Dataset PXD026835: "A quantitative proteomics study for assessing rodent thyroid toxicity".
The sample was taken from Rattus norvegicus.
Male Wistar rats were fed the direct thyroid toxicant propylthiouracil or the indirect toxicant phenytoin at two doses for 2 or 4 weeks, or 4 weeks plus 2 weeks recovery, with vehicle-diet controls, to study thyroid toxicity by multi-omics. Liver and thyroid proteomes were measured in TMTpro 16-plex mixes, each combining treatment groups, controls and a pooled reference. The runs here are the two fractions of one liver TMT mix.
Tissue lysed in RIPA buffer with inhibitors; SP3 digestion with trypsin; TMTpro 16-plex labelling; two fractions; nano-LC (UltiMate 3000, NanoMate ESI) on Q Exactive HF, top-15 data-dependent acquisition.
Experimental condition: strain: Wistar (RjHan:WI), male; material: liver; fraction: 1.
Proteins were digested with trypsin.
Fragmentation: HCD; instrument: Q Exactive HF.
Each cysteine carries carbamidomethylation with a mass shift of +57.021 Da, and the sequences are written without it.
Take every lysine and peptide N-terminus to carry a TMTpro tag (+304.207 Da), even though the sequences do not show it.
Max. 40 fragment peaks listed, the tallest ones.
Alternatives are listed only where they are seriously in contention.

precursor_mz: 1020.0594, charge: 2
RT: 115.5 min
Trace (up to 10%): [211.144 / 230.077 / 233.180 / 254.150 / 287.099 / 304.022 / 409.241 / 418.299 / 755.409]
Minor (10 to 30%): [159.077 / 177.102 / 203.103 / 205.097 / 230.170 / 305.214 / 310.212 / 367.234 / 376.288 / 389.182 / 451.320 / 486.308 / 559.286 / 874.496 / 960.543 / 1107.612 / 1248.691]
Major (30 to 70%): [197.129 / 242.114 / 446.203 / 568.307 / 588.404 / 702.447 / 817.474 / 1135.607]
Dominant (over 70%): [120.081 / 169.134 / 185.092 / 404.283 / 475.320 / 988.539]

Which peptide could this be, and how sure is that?
1. VALNDGNFIPVLGFGTT 0.99

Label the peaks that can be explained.
mz,ion
120.081,Imm-F
159.077,int(GT)
169.134,int(PV-28)
177.102,int(GF-28)
197.129,int(PV)
203.103,y2-18
205.097,int(GF)
211.144,int(IP)
230.077,int(ND)
287.099,int(NDG)
305.214,tag ion
310.212,int(IPV)
367.234,int(PVLG)
376.288,a1
404.283,b1
475.320,b2
588.404,b3
702.447,b4
817.474,b5
874.496,b6
960.543,a7
988.539,b7
1107.612,a8
1135.607,b8
1248.691,b9